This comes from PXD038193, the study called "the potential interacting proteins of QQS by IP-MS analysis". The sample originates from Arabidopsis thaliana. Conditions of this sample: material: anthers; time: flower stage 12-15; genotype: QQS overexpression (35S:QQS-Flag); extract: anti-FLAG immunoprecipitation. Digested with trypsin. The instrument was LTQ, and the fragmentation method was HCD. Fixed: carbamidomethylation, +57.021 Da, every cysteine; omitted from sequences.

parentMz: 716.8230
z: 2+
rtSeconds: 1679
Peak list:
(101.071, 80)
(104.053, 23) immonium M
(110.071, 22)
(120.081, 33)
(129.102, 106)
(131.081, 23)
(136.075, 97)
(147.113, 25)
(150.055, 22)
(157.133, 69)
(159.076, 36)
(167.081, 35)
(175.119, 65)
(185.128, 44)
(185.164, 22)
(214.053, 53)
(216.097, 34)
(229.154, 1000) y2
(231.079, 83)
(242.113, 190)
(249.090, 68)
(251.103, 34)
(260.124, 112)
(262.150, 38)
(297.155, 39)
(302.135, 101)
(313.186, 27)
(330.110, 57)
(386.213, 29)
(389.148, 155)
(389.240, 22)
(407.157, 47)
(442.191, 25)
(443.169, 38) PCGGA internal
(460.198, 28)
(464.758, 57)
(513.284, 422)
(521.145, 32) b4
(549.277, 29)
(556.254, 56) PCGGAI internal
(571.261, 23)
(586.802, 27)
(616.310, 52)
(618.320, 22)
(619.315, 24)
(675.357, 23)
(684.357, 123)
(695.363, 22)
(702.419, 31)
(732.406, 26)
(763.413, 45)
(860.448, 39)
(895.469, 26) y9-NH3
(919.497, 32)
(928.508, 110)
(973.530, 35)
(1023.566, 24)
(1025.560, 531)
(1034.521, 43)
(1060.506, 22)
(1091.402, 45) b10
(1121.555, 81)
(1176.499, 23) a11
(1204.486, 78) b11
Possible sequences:
#1 MDNCKPCGGAIPL | 30%
Measured neutral mass: 1431.631 Da